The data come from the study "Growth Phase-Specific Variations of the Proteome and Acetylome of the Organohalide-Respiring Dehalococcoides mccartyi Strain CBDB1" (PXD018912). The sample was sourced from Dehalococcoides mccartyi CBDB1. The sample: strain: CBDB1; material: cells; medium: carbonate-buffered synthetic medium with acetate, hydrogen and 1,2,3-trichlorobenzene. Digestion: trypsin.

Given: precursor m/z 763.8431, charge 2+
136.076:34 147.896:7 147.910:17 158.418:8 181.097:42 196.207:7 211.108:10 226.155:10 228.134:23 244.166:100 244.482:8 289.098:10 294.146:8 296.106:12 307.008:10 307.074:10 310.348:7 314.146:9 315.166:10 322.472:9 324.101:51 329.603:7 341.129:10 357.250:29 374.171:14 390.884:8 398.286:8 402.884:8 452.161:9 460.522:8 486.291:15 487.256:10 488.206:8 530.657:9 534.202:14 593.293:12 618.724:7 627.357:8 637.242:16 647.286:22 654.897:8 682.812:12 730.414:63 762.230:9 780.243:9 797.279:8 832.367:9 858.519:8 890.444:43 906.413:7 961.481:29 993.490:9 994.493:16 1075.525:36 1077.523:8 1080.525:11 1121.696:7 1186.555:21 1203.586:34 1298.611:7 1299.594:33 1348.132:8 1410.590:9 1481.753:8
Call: YC(+57.02)QNAC(+57.02)PFEIPK
Assignment confidence: very high
Molecular formula: C67H99N17O20S2; Monoisotopic mass: 1525.6694 Da; Mass error: +1.5 ppm; Organism: Dehalococcoides mccartyi
Fragment matches:
m/z 136.08: imm. Y
m/z 226.16: y2-H2O
m/z 244.17: y2
m/z 289.10: internal-C(+57.02)Q
m/z 296.11: a2
m/z 314.15: internal-QNA
m/z 324.10: b2
m/z 357.25: y3
m/z 374.17: internal-PFE
m/z 452.16: b3
m/z 486.29: y4
m/z 487.26: internal-PFEI
m/z 534.20: internal-C(+57.02)PFE
m/z 593.29: y10-H2O(2+)
m/z 637.24: b5
m/z 730.41: y6
m/z 780.24: b6-NH3
m/z 797.28: b6
m/z 890.44: y7
m/z 961.48: y8
m/z 1075.53: y9
m/z 1186.56: y10-NH3
m/z 1203.59: y10